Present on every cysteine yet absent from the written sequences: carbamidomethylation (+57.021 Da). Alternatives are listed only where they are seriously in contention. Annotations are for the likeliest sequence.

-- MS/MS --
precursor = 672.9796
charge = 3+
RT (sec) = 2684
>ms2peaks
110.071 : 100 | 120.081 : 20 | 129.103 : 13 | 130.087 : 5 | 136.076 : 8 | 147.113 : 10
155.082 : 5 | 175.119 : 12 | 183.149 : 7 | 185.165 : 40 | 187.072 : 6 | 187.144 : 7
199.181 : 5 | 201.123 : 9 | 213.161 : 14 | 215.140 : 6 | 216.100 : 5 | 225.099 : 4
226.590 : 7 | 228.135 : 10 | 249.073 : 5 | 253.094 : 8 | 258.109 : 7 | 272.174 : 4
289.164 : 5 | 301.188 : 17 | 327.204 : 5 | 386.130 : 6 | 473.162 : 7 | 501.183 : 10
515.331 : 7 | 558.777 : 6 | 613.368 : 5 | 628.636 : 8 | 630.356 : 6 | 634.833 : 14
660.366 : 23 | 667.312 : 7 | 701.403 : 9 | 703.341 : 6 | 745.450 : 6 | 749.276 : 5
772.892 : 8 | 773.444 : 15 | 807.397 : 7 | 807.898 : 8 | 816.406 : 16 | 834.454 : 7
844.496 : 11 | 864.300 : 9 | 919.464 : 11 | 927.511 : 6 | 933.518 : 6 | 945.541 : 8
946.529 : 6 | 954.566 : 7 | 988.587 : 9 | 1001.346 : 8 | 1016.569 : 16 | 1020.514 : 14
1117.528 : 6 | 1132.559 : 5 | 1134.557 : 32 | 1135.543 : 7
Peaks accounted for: 249.073 y2 +DD | 386.130 y3 +H | 473.162 y4 +S | 749.276 y6 +FE | 864.300 y7 +D | 1001.346 y8 +H | 501.183 y8++ | 660.366 b5 | 773.444 b6 +I | 844.496 b7 +A | 945.541 b8 +T | 1016.569 b9 +A | 634.833 b11++ +HD | 772.892 b13++ +FE | 816.406 b14++ +S | 927.511 b8-H2O | 807.397 b14-H2O++ | 807.898 b14-NH3++ | 745.450 a6 | 667.312 parent-NH3+++ | 225.099 internal SH | 253.094 internal HD | 110.071 immonium H | 120.081 immonium F
Likeliest peptide: RIWFGIATAHDFESHDD
ID confidence: very strong, 99%
Competing matches: -
Theoretical neutral mass: 2015.9126 Da
Error: +2.2 ppm
Matched intensity: 47%
Observed mass: 2015.917 Da
Residues whose order the peaks leave open: R1-G5, F12-E13

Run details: Organism(s): Arabidopsis thaliana. The enzyme used for digestion was trypsin. Mass spectrometer: Orbitrap Exploris 240. Fragmentation method: HCD.